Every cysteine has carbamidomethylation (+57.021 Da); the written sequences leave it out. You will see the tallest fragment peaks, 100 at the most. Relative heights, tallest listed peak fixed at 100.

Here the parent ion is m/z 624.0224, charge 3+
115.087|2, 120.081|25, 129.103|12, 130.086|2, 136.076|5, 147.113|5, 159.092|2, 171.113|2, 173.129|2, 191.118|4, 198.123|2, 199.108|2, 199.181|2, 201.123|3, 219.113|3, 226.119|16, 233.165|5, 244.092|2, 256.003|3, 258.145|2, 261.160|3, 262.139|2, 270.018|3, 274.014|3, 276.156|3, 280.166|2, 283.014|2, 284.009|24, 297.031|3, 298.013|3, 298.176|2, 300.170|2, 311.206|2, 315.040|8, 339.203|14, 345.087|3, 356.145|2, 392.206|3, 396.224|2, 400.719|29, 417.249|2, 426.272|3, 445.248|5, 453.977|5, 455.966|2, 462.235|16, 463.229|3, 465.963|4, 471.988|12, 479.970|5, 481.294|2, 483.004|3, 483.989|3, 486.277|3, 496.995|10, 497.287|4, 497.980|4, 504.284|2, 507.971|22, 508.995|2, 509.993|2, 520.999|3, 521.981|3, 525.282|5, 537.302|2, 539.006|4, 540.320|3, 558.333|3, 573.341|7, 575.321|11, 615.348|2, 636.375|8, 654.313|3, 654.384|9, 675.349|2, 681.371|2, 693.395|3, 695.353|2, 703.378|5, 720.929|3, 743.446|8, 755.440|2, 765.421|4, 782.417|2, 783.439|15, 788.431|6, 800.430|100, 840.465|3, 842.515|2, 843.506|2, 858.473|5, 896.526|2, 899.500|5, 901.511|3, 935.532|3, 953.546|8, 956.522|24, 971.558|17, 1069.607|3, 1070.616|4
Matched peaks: y1 = 147.113, y2 = 276.156, y3 = 462.235, y4 = 575.321, y5 = 703.378, y6 = 800.430, y6 2+ = 400.719, y7 = 899.500, y8 = 956.522, y9 = 1069.607, b6 = 654.384, b9 = 971.558, b10 = 1070.616, y1-H2O = 129.103, y1-NH3 = 130.086, y2-H2O = 258.145, y6-H2O = 782.417, y6-NH3 2+ = 392.206, b3-H2O = 339.203, b5-H2O = 537.302, b6-H2O = 636.375, b7-H2O = 783.439, b8-H2O = 896.526, b9-H2O = 953.546, a2 = 201.123, p 2+ = 935.532, internal IG = 171.113, internal PQ-CO = 198.123, internal PT = 199.108, internal PQ = 226.119, internal FI-CO = 233.165, internal FI = 261.160, internal PTV-H2O = 280.166, internal PTV = 298.176, internal IW = 300.170, internal VFIG = 417.249, internal VKPT = 426.272, internal PTVF = 445.248, internal PQIW = 525.282, internal PTVFI = 558.333, internal PTVFIG = 615.348, F immonium = 120.081, W immonium = 159.092
Possible identities:
#1 EVKPTVFIGVPQIWEK 99%
Mods: none
Share of listed intensity explained: 62%
Protein match: Long-chain-fatty-acid--CoA ligase ACSBG2 (ACSBG2, Q5FVE4)
Location: 311-326
Protein's organism: Homo sapiens
Order taken from the database: E1-V6

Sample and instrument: Organism of origin: Homo sapiens. The proteins underwent trypsin digestion. Spectra were acquired by HCD fragmentation.